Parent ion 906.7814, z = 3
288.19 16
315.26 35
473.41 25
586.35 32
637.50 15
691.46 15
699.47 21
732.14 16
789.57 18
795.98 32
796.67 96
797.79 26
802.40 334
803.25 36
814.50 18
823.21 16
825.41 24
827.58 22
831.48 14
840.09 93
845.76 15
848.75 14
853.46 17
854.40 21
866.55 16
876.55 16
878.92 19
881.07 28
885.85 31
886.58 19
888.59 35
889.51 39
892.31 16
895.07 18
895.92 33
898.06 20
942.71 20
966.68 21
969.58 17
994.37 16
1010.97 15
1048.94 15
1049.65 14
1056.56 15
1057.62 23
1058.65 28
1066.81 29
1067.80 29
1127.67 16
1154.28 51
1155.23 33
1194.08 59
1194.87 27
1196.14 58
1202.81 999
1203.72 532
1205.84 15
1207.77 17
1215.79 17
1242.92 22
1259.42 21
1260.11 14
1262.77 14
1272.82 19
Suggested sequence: NSLPPIC[Carbamidomethyl]THNVNEDANDQILNALR
How sure: 99%
PTMs: carbamidomethylation on C7
Calculated mass: 2717.3191 Da
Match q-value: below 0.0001
Neutral mass: 2717.322 Da
Order taken from the database: N1-S2, P5-D14, A15-N16, N21-R24
Annotation: [(1202.81, "y21++"), (802.40, "y21+++"), (796.67, "b14++"), (840.09, "y22+++"), (1154.28, "y20++"), (315.26, "b3"), (586.35, "y5"), (473.41, "y4"), (827.58, "y7"), (699.47, "y6"), (1259.42, "y22++"), (942.71, "y8")]

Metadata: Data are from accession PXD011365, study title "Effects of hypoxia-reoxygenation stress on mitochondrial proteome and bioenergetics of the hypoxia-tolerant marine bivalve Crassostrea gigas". Sample source (organism): Magallana gigas. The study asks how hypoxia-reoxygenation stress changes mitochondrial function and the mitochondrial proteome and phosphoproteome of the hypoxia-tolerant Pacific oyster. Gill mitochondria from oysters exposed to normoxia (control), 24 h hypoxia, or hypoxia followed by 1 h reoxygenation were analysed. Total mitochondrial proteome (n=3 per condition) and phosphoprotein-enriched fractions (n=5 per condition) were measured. Recorded for this sample: material: gill mitochondria; extract: phosphoprotein-enriched mitochondrial proteins. The peptides result from digestion with trypsin. Expect fragment mass errors of up to 0.5 m/z.